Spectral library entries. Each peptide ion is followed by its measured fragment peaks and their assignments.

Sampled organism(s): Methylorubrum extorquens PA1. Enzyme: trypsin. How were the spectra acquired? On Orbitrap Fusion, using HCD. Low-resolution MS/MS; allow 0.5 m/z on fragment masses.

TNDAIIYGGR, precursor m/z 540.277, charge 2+
(127.10 39)
(129.14 86)
(130.19 25)
(136.24 67)
(141.24 21)
(147.16 45)
(158.99 27)
(171.06 51)
(175.04 32)
(181.16 24)
(185.18 30)
(187.11 42)
(188.10 27)
(198.17 32) b2-H2O
(199.16 58) b2-NH3
(201.22 27)
(216.12 261) b2
(230.03 90)
(232.21 25) y2
(237.13 776)
(241.40 23)
(242.14 57)
(246.09 33)
(249.11 29)
(256.04 42)
(258.68 21)
(265.03 70)
(266.93 23)
(279.07 38)
(284.16 33)
(289.20 162) y3
(290.14 22)
(294.12 28)
(296.14 60)
(298.05 22)
(301.19 37)
(310.09 33)
(313.18 86) b3-H2O
(314.12 98) b3-NH3
(331.15 268) b3
(332.12 31)
(355.86 41)
(357.18 216)
(376.33 67)
(380.12 89)
(383.11 30)
(384.17 51) b4-H2O
(385.12 250) b4-NH3
(398.87 31)
(401.40 22)
(402.28 226) b4
(403.68 23)
(413.45 30)
(433.38 30)
(435.04 33)
(436.22 23)
(438.11 28)
(452.26 498) y4
(453.36 71) y4 isotope
(458.26 21)
(470.17 61)
(480.04 42)
(484.26 25)
(486.08 51)
(487.22 54)
(490.58 23)
(492.59 46)
(498.20 40) b5-NH3
(500.49 60)
(515.42 51)
(530.95 31)
(532.15 61)
(556.30 25)
(565.32 1000) y5
(566.48 127) y5 isotope
(575.47 24)
(586.50 301)
(598.36 41)
(605.42 26)
(628.65 79)
(633.13 21)
(661.27 27)
(678.46 586) y6
(679.38 189) y6 isotope
(682.57 22)
(689.53 37)
(693.57 23)
(701.36 99)
(722.22 32)
(749.52 207) y7
(750.77 31)
(773.54 44)
(787.55 30)
(802.59 25)
(816.56 211)
(864.48 361) y8
(865.55 120) y8 isotope
(904.73 23)
(906.61 23)
(932.47 21)
Est. probability: 99%

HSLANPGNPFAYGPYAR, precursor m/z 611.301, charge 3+
(120.17 414) imm F
(129.18 347)
(136.22 540) imm Y
(169.03 239)
(185.15 161)
(199.13 164)
(203.26 815)
(204.25 308)
(217.14 522)
(225.00 237)
(233.31 175)
(245.00 448)
(251.11 758)
(252.09 275)
(252.97 180)
(269.04 279)
(272.07 153)
(277.08 200)
(288.57 197)
(316.17 562)
(329.14 366)
(342.03 179)
(347.16 200)
(357.13 185)
(369.27 247)
(374.19 280)
(383.49 201)
(385.27 254)
(389.20 196)
(390.30 191)
(396.31 242) b8++
(447.58 252)
(451.21 176)
(453.22 144)
(465.37 160)
(474.47 177)
(495.46 160)
(496.15 353)
(502.17 154)
(505.20 189)
(506.20 340) y4
(507.28 259)
(516.29 263)
(521.40 554) y9++
(523.35 564) b5
(524.45 206) b5 isotope
(525.44 168)
(530.35 174)
(546.37 195) y5-NH3
(547.26 240)
(548.30 382)
(552.42 146)
(554.36 217)
(556.45 170)
(561.75 270)
(563.36 1000) y5
(564.33 171) y5 isotope
(570.32 169)
(580.58 209)
(589.15 160)
(590.40 616)
(594.61 184)
(598.48 280)
(599.43 166)
(602.27 287)
(606.10 188)
(639.12 191)
(660.53 189)
(674.37 220)
(677.27 484) b7
(686.65 171)
(694.46 238)
(706.81 148)
(726.47 748) y6
(727.50 358) y6 isotope
(729.66 313)
(739.02 161)
(743.62 201)
(753.45 188)
(757.44 160)
(774.64 169)
(791.50 691) b8
(792.49 237) b8 isotope
(795.56 388)
(797.45 870) y7
(798.45 509) y7 isotope
(828.53 172)
(838.14 271)
(838.95 183)
(894.58 269)
(942.51 552)
(943.53 551)
(944.54 522)
(945.60 193)
(1001.57 173)
(1041.51 385) y9
(1042.53 370)
(1043.58 157)
(1073.53 148)
(1074.70 175)
Est. probability: 99%

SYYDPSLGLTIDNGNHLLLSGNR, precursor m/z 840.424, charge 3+
(136.11 264) imm Y
(137.07 60)
(169.11 66)
(178.36 49)
(185.20 163)
(186.23 89)
(191.07 75)
(201.35 73)
(214.11 88)
(215.11 48)
(223.03 795) a2
(224.03 62)
(251.12 340) b2
(279.06 82)
(280.12 71)
(313.15 75)
(369.17 56)
(373.04 48)
(433.32 117) y4
(473.43 67)
(482.37 83)
(502.10 90)
(515.28 70)
(529.31 101) b4 or y5-NH3
(546.28 85) y5
(556.94 56)
(567.54 54)
(576.46 67)
(587.24 103)
(588.51 49)
(603.53 81)
(606.74 59)
(610.09 54)
(623.49 58)
(650.77 113)
(652.54 77)
(656.56 166)
(658.60 129)
(659.36 81)
(664.09 52)
(665.35 166)
(682.80 65)
(684.52 71)
(691.47 107)
(696.52 78)
(712.03 111) y13++
(712.90 51)
(736.12 285)
(736.97 161)
(739.23 96)
(747.46 61)
(755.52 55) y7-NH3
(762.74 74) y14++
(769.14 109)
(772.52 86) y7
(774.96 50)
(793.80 82)
(797.51 80)
(816.44 48)
(822.61 56)
(826.45 119) b7
(833.78 108)
(834.76 70)
(836.11 95)
(837.92 70)
(847.94 439) y16++
(848.76 153)
(859.57 48)
(864.44 52)
(904.43 182) y17++
(909.82 80)
(913.68 79)
(916.53 56)
(918.74 102)
(923.38 55)
(924.17 49)
(934.44 49)
(944.90 56)
(947.63 221) y18++
(948.55 84)
(952.84 113)
(987.44 92)
(988.23 155)
(996.30 1000) y19++
(997.60 109)
(999.37 60)
(1034.48 90)
(1035.69 63)
(1048.63 90)
(1053.74 89) y20++
(1054.71 144)
(1074.57 85)
(1090.01 101)
(1103.76 144)
(1104.48 313)
(1135.49 88) y21++
(1136.63 83)
(1313.87 48)
(1523.95 55) y14
(1790.45 55)
Est. probability: 99%

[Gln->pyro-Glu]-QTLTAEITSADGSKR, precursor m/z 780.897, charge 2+
(129.19 107)
(130.17 49)
(172.07 134)
(173.15 136)
(175.23 150) y1
(187.33 53)
(197.29 37)
(201.20 43)
(215.18 133)
(236.95 38)
(243.12 95)
(244.01 44)
(271.10 45)
(274.02 43)
(298.09 60) a3
(302.15 158)
(308.17 61) b3-H2O
(326.16 52) b3
(333.39 44)
(369.83 46)
(383.11 56)
(399.28 96) a4
(409.08 666) b4-H2O
(410.07 66) b4-H2O isotope
(415.13 103)
(420.29 144)
(421.10 74)
(427.19 556) b4
(428.17 48) b4 isotope
(440.15 52)
(447.21 306) y4
(448.20 42) y4 isotope
(466.18 41)
(467.63 104) y9++
(480.24 793) b5-H2O
(481.25 71)
(498.21 229) b5
(499.20 111)
(507.45 88)
(532.46 141) y10++
(545.54 50)
(562.36 261) y5
(567.85 296) y11++
(568.68 60)
(576.71 36)
(606.30 72)
(609.37 251) b6-H2O or y12-H2O++
(618.64 392) y12++
(627.27 427) b6
(628.39 95) b6 isotope
(633.33 227) y6
(634.34 39) y6 isotope
(638.88 70)
(642.48 76)
(645.86 264)
(646.82 120)
(656.21 63)
(666.02 38)
(668.54 49)
(675.04 65) y13++
(684.28 51)
(685.27 54)
(702.97 132)
(704.00 79)
(709.35 51)
(716.77 58)
(720.44 561) y7
(721.41 183) y7 isotope
(740.40 140) b7
(755.45 58)
(759.01 69)
(763.24 49)
(772.01 221) prec-H2O++
(773.34 49)
(803.66 75)
(821.47 1000) y8
(822.42 279) y8 isotope
(823.64 54)
(841.45 72) b8
(842.61 60)
(848.39 36)
(865.36 37)
(873.59 66)
(891.62 44)
(934.51 557) y9
(935.52 281) y9 isotope
(949.92 65)
(951.93 39)
(959.85 60)
(960.86 79)
(1056.73 73)
(1063.54 708) y10
(1064.57 192) y10 isotope
(1065.54 45)
(1134.63 465) y11
(1193.44 51)
(1235.70 93) y12
(1290.67 209)
(1291.78 57)
(1539.11 44)
Est. probability: 99%